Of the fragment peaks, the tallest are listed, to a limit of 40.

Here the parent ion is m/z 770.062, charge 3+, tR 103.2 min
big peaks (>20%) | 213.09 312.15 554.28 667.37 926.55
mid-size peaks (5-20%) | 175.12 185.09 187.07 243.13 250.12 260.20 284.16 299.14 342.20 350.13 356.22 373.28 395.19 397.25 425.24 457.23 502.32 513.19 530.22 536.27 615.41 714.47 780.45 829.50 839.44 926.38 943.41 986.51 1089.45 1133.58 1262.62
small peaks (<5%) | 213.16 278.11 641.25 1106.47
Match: VSNDNVQGEYYLPDVIEILK
Match confidence: 99%
Elemental formula: C104H162N24O35; From protein: Bifunctional protein GlmU (glmU, A0A0B6AYL8); Species: Priestia megaterium; Stretches of unproven order: V1-N5, V6-E9, Y11-L12, L19-K20
Identified fragments: 926.55 -> y8 | 554.28 -> int PDVIE | 312.15 -> int PDV | 213.09 -> int PD | 667.37 -> int PDVIEI | 714.47 -> y6 | 425.24 -> int LPDV | 243.13 -> int IE | 829.50 -> y7 | 1089.45 -> b10-NH3 | 356.22 -> int IEI | 530.22 -> b5 | 373.28 -> y3 | 260.20 -> y2 | 615.41 -> y5 | 513.19 -> b5-NH3 | 926.38 -> b9-NH3 | 502.32 -> y4 | 185.09 -> int PD-CO | 342.20 -> int VIE | 943.41 -> b9 | 187.07 -> int GE | 457.23 -> int DVIE | 350.13 -> int GEY | 213.16 -> int VI | 1106.47 -> b10

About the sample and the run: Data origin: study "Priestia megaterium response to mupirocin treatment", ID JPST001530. The sample was obtained from Priestia megaterium NBRC 15308 = ATCC 14581. Recorded for this sample: strain: NBRC 15308 (ATCC 14581). The digesting enzyme was trypsin. Instrument | Q Exactive.